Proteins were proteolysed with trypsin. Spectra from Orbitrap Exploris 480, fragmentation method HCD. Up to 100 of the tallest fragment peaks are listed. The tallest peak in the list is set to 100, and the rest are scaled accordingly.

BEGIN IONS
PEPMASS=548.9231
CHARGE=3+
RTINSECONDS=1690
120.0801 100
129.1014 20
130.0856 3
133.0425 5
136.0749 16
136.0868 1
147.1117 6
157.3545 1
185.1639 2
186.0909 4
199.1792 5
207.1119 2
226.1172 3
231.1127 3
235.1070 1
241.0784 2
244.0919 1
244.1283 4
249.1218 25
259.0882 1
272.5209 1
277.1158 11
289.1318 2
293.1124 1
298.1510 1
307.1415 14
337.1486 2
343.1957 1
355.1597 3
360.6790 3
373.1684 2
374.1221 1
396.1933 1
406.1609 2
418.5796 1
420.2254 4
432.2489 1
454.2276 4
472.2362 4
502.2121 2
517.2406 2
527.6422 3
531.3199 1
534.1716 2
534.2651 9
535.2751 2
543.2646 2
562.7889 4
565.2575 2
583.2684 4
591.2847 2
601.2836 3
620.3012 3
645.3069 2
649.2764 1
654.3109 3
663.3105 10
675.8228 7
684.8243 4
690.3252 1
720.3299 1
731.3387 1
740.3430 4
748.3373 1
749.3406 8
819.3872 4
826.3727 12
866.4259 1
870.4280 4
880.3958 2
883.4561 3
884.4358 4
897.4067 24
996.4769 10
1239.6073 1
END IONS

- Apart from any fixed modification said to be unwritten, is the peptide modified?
  Yes (carbamidomethylation on C12).

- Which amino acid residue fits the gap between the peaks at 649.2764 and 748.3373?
  That is a gap of 99.0609, so it matches valine (V) (residue mass 99.0684).

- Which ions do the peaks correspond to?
  147.11 y1 +K, 307.14 y2 +C(cam), 420.23 y3 +L, 534.27 y4 +N, 663.31 y5 +E, 826.37 y6 +Y, 897.41 y7 +A, 996.48 y8 +V, 562.79 y9++ +K, 1239.61 y10 +D, 620.30 y10++, 684.82 y11++ +E, 749.34 y12++ +E, 277.12 b2 +FE, 406.16 b3 +E, 649.28 b5 +DK, 748.34 b6 +V, 819.39 b7 +A, 129.10 y1-H2O, 130.09 y1-NH3, 289.13 y2-H2O, 517.24 y4-NH3, 645.31 y5-H2O, 675.82 y11-H2O++, 740.34 y12-H2O++, 249.12 a2, 207.11 int(AY-CO), 235.11 int(AY), 244.09 int(EN), 244.13 int(DK), 293.11 int(YE), 343.20 int(DKV), 355.16 int(EDK-H2O), 373.17 int(EDK), 472.24 int(EDKV), 502.21 int(EEDK), 120.08 F immonium, 133.04 C(cam) immonium, 136.07 Y immonium

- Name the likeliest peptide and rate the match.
  FEEDKVAYENLC(cam)K (confidence 99%)